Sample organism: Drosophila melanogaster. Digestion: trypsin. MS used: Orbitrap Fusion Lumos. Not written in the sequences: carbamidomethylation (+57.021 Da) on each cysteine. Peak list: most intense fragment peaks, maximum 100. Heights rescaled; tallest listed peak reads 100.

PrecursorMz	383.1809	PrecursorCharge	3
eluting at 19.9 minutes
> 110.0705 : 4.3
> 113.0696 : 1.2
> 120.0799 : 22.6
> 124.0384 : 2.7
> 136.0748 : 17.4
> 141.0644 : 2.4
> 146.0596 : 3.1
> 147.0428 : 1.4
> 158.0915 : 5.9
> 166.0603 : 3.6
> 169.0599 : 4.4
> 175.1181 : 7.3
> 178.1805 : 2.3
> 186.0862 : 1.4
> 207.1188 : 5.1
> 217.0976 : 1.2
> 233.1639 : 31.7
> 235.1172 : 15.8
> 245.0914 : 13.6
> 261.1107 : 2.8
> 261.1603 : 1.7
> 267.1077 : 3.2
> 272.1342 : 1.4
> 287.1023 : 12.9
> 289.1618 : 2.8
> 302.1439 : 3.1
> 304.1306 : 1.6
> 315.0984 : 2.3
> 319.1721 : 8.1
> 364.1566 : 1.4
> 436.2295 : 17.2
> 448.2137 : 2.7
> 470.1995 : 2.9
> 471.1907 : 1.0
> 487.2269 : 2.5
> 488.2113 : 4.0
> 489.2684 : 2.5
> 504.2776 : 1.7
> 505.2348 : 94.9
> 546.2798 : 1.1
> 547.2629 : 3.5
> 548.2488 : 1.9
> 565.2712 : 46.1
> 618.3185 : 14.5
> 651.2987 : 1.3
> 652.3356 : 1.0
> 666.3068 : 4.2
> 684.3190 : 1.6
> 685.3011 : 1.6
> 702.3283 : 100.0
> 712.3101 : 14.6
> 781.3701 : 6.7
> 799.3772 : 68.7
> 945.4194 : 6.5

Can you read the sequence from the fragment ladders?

A precursor at m/z 383.1809 with charge 3+ means a neutral mass of 1146.521 Da.

y ladder, starting at 19.018 for water plus a proton, read from the C-terminus:
y1 175.1181: +156.1003 = R
y2 289.1618: +114.0437 = N
y3 436.2295: +147.0677 = F
y4 565.2712: +129.0417 = E
y5 702.3283: +137.0571 = H
y6 799.3772: +97.0489 = P
From the last y ion to the intact peptide (MH+): 348.15 = an unassigned stretch

b ladder (N-terminus first), start = proton (1.007):
b2 186.0862: +185.0789 = a gap, perhaps A + N, or G + Q
b(n) 712.3101: +526.2239 = an unassigned stretch
The gap from the last b ion to the whole peptide (MH+, less water) is 417.21, which corresponds to an unassigned stretch

Given the precursor mass, the b ion at 186.0862 and the y ion at 799.3772 break bonds that are 163.07 apart: Y

These singly charged ions give only part of the sequence: [185.0789]YPHEFNR.

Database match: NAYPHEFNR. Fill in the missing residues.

Gap 185.0789 -> NA (185.080)
The whole peptide comes to 1146.521 Da, against 1146.521 measured.

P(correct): 99%
Fragment assignments: Imm-H at 110.07 | Imm-F at 120.08 | Imm-Y at 136.07 | a2 at 158.09 | b2-NH3 at 169.06 | y1 at 175.12 | b2 at 186.09 | int PH at 235.12 | int HE at 267.11 | y2-NH3 at 272.13 | y2 at 289.16 | y3 at 436.23 | y4-H2O at 547.26 | y4-NH3 at 548.25 | y4 at 565.27 | y5-H2O at 684.32 | y5-NH3 at 685.30 | y5 at 702.33 | b6 at 712.31 | y6-H2O at 781.37 | y6 at 799.38 | y7-NH3 at 945.42